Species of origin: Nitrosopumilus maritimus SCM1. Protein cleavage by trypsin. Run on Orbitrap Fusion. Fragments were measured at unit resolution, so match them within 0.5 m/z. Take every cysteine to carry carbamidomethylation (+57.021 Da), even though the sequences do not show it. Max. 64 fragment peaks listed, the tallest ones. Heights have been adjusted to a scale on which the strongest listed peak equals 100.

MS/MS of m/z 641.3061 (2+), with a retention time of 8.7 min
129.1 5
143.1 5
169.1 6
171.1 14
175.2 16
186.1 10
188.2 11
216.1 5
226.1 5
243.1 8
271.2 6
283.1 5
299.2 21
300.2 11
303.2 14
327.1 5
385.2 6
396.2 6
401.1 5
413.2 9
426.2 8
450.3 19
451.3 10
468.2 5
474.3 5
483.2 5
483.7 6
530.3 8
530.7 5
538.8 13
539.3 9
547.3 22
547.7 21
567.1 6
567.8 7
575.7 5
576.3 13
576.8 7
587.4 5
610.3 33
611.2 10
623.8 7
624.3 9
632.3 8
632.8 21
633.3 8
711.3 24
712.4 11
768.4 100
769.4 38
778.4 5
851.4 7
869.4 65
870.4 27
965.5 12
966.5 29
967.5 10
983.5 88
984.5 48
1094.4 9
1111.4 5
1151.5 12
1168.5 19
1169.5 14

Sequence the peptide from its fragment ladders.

Precursor at m/z 641.3061 and 2+, hence neutral mass 1280.598 Da.

Start at 19.018 (water plus a proton) and follow the y series from the C-terminus:
y1 175.2: +156.2 = R
y2 303.2: +128.0 = K/Q
y3 450.3: +147.1 = F
y4 610.3: +160.0 = C(+57.02)
y5 711.3: +101.0 = T
y6 768.4: +57.1 = G
y7 869.4: +101.0 = T
y8 983.5: +114.1 = N
y9 1111.4: +127.9 = K/Q
y10 1168.5: +57.1 = G
Remaining mass between the last y ion and MH+: 113.1 = L/I

b series, read from the N-terminus, starting from a proton (1.007):
b2 171.1: +170.1 = possibly A + V, or G + L/I
b3 299.2: +128.1 = K/Q
b4 413.2: +114.0 = N

Match: LGQNTGTCFQR, calculated mass 1280.593 Da. Caveat: nothing in these steps tells L from I or K from Q.

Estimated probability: 99%
Ions assigned:
  143.1 a_2
  171.1 b_2
  175.2 y_1
  271.2 a_3
  299.2 b_3
  303.2 y_2
  385.2 a_4
  396.2 b_4-NH3
  413.2 b_4
  426.2 y_7-H2O++
  450.3 y_3
  483.2 y_8-H2O++
  547.3 y_9-H2O++
  610.3 y_4
  611.2 y_4 isotope
  632.3 p-H2O++
  711.3 y_5
  712.4 y_5 isotope
  768.4 y_6
  769.4 y_6 isotope
  851.4 y_7-H2O
  869.4 y_7
  870.4 y_7 isotope
  965.5 y_8-H2O
  966.5 y_8-NH3
  967.5 y_8-NH3 isotope
  983.5 y_8
  984.5 y_8 isotope
  1094.4 y_9-NH3
  1111.4 y_9
  1151.5 y_10-NH3
  1168.5 y_10
  1169.5 y_10 isotope